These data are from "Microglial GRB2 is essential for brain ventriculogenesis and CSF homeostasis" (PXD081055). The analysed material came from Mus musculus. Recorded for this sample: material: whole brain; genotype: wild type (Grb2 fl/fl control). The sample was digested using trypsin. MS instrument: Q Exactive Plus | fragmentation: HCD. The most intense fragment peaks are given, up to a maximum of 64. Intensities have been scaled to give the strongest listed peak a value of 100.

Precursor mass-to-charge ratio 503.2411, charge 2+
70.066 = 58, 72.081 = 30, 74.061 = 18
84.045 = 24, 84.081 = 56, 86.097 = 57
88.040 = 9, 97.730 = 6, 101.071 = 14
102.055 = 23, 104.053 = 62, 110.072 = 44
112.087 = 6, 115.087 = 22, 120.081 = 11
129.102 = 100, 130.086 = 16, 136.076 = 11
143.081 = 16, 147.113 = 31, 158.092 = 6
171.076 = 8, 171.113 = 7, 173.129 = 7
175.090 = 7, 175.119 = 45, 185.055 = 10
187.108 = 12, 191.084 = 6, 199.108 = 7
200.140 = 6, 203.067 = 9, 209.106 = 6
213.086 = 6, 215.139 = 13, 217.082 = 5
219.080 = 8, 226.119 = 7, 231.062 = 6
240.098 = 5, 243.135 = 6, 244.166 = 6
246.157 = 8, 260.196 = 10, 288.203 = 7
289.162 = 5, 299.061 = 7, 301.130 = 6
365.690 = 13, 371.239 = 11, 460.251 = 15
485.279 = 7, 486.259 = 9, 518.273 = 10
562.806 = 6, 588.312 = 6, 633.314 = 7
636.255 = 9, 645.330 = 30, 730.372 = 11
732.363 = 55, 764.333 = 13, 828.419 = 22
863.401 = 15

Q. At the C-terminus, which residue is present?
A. R = arginine.

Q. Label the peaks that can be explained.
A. 175.119 [y1], 460.251 [y4], 588.312 [y5], 645.330 [y6], 732.363 [y7], 863.401 [y8], 143.081 [b2], 158.092 [y1-NH3], 115.087 [a2], 84.045 [immonium Q-NH3], 86.097 [immonium L/I], 88.040 [immonium D], 101.071 [immonium Q], 104.053 [immonium M], 112.087 [immonium R-NH3]

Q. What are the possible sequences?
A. AAMSGQGIDR
Chance of being right: 0.99
Not ruled out: none

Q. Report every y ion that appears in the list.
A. y1, y4, y5, y6, y7 and y8.

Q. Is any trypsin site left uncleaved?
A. None present.

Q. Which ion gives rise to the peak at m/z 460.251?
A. m/z 460.251: y4, the last 4 residues (GIDR), charge 1+.